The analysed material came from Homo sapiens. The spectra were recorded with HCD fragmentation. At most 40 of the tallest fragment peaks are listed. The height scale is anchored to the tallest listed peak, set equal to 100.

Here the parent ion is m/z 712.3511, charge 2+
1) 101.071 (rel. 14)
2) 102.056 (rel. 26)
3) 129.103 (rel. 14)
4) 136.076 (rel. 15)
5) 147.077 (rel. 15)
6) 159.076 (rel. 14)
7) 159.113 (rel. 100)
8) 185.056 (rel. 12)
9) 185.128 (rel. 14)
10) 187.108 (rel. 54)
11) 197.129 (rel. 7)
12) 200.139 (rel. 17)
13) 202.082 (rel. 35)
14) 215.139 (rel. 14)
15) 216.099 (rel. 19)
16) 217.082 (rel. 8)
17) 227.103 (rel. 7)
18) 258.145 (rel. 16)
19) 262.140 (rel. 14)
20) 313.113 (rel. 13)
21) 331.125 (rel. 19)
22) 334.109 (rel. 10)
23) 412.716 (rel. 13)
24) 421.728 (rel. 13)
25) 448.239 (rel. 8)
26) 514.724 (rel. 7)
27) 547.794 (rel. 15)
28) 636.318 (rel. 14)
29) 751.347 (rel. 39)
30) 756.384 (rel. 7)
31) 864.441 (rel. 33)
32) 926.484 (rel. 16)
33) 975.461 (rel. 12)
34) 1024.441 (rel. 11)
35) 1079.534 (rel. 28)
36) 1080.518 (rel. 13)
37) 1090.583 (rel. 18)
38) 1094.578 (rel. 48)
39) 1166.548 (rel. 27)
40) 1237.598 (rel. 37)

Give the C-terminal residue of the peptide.
Lysine [K].

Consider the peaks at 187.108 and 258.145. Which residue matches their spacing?
Gap 71.037: alanine (A), residue mass 71.037.

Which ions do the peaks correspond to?
mz,ion
101.07,imm. Q
129.10,y_1-H2O
159.08,int. AS
159.11,a_2
187.11,b_2
216.10,int. SQ
258.15,b_3
262.14,y_2
448.24,y_4
636.32,y_6
751.35,y_7
864.44,y_8
975.46,y_9-NH3
1079.53,y_10
1166.55,y_11
1237.60,y_12

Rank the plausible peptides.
{"SVASSQLDSTSVDK": "99%"}

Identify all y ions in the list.
y2, y4, y6, y7, y8, y10, y11 and y12.

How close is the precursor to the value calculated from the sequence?
Error +2.7 ppm vs. calculated m/z 712.3492.

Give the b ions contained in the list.
b2 and b3.